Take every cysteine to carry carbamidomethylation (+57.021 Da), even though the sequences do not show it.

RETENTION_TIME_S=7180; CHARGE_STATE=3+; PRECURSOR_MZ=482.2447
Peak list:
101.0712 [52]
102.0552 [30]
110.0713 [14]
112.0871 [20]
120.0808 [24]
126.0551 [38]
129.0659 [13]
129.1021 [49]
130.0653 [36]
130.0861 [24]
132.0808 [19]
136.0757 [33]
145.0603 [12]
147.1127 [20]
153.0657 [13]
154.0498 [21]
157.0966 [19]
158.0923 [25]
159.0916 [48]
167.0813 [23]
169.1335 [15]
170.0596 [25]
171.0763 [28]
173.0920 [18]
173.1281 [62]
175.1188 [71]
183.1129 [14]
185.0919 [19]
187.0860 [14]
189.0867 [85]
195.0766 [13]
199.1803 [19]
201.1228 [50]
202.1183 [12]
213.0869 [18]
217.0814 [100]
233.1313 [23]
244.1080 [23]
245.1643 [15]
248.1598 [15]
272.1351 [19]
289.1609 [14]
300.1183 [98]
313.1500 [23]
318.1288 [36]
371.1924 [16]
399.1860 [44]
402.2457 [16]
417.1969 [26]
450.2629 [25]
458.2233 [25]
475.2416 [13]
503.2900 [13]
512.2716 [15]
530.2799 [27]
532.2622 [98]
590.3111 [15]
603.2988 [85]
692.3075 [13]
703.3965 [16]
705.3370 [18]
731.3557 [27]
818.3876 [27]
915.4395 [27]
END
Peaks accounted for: 175.1188 -> y1 +R, 289.1609 -> y2 +N, 475.2416 -> y3 +W, 532.2622 -> y4 +G, 603.2988 -> y5 +A, 731.3557 -> y6 +Q, 818.3876 -> y7 +S, 915.4395 -> y8 +P, 458.2233 -> y8^2+, 217.0814 -> b2 +SE, 318.1288 -> b3 +T, 417.1969 -> b4 +V, 530.2799 -> b5 +I, 158.0923 -> y1-NH3, 272.1351 -> y2-NH3, 300.1183 -> b3-H2O, 399.1860 -> b4-H2O, 512.2716 -> b5-H2O, 189.0867 -> a2, 129.0659 -> internal AG, 157.0966 -> internal PS-CO, 167.0813 -> internal PS-H2O, 173.1281 -> internal TV-CO, 183.1129 -> internal TV-H2O, 185.0919 -> internal PS, 201.1228 -> internal TV, 244.1080 -> internal GW, 313.1500 -> internal PSQ, 101.0712 -> Q immonium, 102.0552 -> E immonium, 112.0871 -> R-NH3 immonium, 159.0916 -> W immonium
Best candidate: SETVIPSQAGWNR 99%
Elemental formula: C62H97N19O21
Precursor error: +1.1 ppm
Bond coverage: 11 of 12
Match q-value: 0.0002
Species: Brugia malayi
Neutral mass: 1443.712 Da
Stretches of unproven order: S1-E2

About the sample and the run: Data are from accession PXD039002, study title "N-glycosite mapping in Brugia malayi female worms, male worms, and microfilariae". Sample species: Brugia malayi. Recorded for this sample: material: whole worms; time: adult male; treatment: PNGase F deglycosylation in 18O water; extract: total tryptic peptides (no enrichment). Peptides were produced with trypsin as the protease. Data were collected on Q Exactive.